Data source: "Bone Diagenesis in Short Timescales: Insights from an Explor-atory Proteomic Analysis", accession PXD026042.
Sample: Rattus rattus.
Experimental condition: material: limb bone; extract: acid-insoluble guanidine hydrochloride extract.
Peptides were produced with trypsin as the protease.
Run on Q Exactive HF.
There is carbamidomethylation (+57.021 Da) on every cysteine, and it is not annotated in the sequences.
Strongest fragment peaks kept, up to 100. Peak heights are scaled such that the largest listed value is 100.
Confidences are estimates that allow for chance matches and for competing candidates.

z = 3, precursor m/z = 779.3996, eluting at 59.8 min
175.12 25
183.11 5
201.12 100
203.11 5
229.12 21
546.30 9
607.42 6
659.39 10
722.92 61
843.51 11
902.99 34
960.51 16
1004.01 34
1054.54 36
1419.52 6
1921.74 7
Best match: DITSDTSGDFRNALLALAKGDR (confidence 90%)
Elemental formula: C98H162N30O36
Theoretical neutral mass: 2335.1768 Da
Precursor mass error: +0.1 ppm
Measured neutral mass: 2335.177 Da
Fragment annotation: 175.12 [y1], 546.30 [y5], 659.39 [y6], 843.51 [y8], 722.92 [y13 2+], 902.99 [y17 2+], 960.51 [y18 2+], 1004.01 [y19 2+], 1054.54 [y20 2+], 229.12 [b2], 201.12 [a2]